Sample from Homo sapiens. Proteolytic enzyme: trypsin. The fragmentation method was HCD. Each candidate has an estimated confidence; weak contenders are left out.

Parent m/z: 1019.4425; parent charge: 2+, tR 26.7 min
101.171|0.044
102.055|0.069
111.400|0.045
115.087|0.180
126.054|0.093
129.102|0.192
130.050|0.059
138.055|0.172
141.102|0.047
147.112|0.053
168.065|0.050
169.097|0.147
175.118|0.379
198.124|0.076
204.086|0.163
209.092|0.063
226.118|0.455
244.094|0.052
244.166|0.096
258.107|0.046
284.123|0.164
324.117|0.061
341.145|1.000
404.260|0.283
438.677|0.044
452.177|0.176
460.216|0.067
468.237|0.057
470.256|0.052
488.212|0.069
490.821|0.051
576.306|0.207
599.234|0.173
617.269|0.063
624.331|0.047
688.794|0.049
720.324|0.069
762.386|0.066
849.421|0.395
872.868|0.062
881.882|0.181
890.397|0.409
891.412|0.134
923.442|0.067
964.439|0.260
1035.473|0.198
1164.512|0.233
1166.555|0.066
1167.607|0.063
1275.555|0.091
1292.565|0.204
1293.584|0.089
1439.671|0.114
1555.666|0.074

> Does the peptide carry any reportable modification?
Yes, the following: acetylation on the N-terminus.

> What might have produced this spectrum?
[Acetyl]-SEPQDFQEADSWGDTKR
Posterior probability: 99%

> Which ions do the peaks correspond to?
a1: 102.06
b1: 130.05
y1: 175.12
internal-PQ-CO: 198.12
internal-PQ: 226.12
internal-QD: 244.09
internal-QE: 258.11
internal-PQD: 341.15
y3: 404.26
internal-PQDF: 488.21
y5: 576.31
b5: 599.23
y12²⁺: 720.32
y6: 762.39
y7: 849.42
y15-NH3²⁺: 881.88
y15²⁺: 890.40
y8: 964.44
y9: 1035.47
y10: 1164.51
y11-NH3: 1275.56
y11: 1292.57
y12: 1439.67

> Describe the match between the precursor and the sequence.
Since the calculated m/z is 1019.4429, the error works out to -0.4 ppm.

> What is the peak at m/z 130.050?
m/z 130.050 is assigned as b1, that is, the first residue (S), charge 1+.

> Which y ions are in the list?
y1, y3, y5, y6, y7, y8, y9, y10, y11, y12 and y15.